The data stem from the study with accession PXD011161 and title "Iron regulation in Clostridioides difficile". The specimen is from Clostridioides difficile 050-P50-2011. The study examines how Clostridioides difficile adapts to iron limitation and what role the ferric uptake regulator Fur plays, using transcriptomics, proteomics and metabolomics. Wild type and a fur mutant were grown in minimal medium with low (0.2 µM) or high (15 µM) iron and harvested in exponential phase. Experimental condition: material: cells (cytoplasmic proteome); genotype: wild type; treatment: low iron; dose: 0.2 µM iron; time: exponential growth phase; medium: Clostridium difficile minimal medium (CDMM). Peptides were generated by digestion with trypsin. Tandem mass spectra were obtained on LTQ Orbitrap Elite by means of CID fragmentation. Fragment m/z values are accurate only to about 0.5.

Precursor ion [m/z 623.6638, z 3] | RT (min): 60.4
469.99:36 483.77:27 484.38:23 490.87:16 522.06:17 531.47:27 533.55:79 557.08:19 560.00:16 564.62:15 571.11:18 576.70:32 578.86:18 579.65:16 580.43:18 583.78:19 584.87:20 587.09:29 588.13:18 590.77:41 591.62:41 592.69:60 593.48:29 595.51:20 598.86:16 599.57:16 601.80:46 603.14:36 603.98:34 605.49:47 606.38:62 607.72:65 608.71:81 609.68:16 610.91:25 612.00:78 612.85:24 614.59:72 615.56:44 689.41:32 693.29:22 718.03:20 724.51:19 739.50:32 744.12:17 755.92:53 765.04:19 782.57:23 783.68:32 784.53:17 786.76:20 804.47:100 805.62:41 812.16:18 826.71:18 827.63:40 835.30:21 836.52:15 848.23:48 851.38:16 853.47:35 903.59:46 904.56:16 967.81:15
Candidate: DKPDAVINIVDASNIER
Certainty: secure, 99%
Elemental formula: C79H133N23O29
Precursor error: +3.0 ppm
Cleavages seen: 9 of 16
Neutral mass: 1867.970 Da
Specificity: one end was not made by the enzyme
Residues the ladder does not order: D1-P3, D4-I7, A12-S13, N14-I15
Assignments:
469.99 36 none
483.77 27 b9++
484.38 23 none
490.87 16 none
522.06 17 none
531.47 27 y4
533.55 79 b10++
557.08 19 none
560.00 16 none
564.62 15 none
571.11 18 none
576.70 32 none
578.86 18 none
579.65 16 none
580.43 18 none
583.78 19 none
584.87 20 none
587.09 29 none
588.13 18 none
590.77 41 b11++
591.62 41 none
592.69 60 none
593.48 29 none
595.51 20 none
598.86 16 none
599.57 16 none
601.80 46 none
603.14 36 none
603.98 34 none
605.49 47 none
606.38 62 none
607.72 65 none
608.71 81 none
609.68 16 none
610.91 25 none
612.00 78 none
612.85 24 none
614.59 72 none
615.56 44 none
689.41 32 y6
693.29 22 none
718.03 20 none
724.51 19 none
739.50 32 b7
744.12 17 none
755.92 53 none
765.04 19 y14++
782.57 23 none
783.68 32 b15++
784.53 17 none
786.76 20 none
804.47 100 y7
805.62 41 y7 M+1
812.16 18 none
826.71 18 none
827.63 40 none
835.30 21 none
836.52 15 none
848.23 48 b16++
851.38 16 none
853.47 35 b8
903.59 46 y8
904.56 16 y8 M+1
967.81 15 none